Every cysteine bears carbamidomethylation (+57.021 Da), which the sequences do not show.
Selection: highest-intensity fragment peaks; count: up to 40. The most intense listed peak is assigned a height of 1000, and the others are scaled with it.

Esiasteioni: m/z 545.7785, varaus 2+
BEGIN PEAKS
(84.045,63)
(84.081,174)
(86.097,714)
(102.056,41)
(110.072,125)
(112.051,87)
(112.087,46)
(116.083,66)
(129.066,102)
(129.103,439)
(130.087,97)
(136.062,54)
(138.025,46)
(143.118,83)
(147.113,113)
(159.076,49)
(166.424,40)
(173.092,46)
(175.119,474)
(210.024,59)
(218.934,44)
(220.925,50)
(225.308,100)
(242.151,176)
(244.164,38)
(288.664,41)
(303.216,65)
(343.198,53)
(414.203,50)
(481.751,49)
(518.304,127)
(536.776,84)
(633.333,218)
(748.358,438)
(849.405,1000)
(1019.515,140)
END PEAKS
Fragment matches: y1 +R = 175.119, y2 +K = 303.216, y4 +SQ = 518.304, y5 +D = 633.333, y6 +D = 748.358, y7 +T = 849.405, y8²⁺ +L = 481.751, y9 +G = 1019.515, b2 +AG = 129.066, b3 +L = 242.151, b4 +T = 343.198, p-H2O²⁺ = 536.776, imm. Q-NH3 = 84.045, imm. K-NH3 = 84.081, imm. L/I = 86.097, imm. R-NH3 = 112.087
Interpretation: AGLTDDSQKR, 99%
Chemical formula: C43H75N15O18 | Theoretical neutral mass: 1089.5415 Da | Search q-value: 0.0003 | From protein: Phospho-2-dehydro-3-deoxyheptonate aldolase, phenylalanine-inhibited (ARO3, P14843) | Observed mass: 1089.542 Da

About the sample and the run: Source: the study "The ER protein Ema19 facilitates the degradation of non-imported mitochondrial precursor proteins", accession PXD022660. The study covers Chlamydomonas reinhardtii and Saccharomyces cerevisiae. Sample details: material: cell lysate; medium: full medium with 2% glucose; extract: GFP-Trap co-immunoprecipitation, on-bead tryptic digest. Enzymatic digestion was performed using trypsin. The instrument in this experiment was Q Exactive HF. Note that fragments of known charge are reported as if singly charged.